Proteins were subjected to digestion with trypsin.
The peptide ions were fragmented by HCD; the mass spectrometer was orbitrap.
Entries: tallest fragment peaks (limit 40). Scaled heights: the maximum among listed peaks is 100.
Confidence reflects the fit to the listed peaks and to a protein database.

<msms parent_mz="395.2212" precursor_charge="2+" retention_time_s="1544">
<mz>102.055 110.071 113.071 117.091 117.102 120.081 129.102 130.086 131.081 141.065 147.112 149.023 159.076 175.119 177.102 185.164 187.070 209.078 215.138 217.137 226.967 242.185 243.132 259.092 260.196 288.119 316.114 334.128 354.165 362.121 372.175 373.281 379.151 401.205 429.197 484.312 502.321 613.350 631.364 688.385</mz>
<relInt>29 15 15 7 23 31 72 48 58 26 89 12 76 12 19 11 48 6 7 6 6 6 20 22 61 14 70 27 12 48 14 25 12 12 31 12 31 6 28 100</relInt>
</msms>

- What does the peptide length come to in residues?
  The peptide is 7 residues long.

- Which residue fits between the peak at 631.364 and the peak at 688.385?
  The residue mass of glycine (G) is 57.021, which matches the gap of 57.021.

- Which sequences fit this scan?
  TGEELLK
Reliability: 99%

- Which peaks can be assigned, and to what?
  - 102.055: imm E
- 129.102: y1-18
- 130.086: y1-17
- 131.081: a2
- 141.065: b2-18
- 147.112: y1
- 159.076: b2
- 187.070: internal GE
- 215.138: internal EL-28
- 242.185: y2-18
- 243.132: internal EL
- 259.092: internal EE
- 260.196: y2
- 288.119: b3
- 316.114: internal GEE
- 354.165: internal EEL-18
- 372.175: internal EEL
- 373.281: y3
- 429.197: internal GEEL
- 484.312: y4-18
- 502.321: y4
- 613.350: y5-18
- 631.364: y5
- 688.385: y6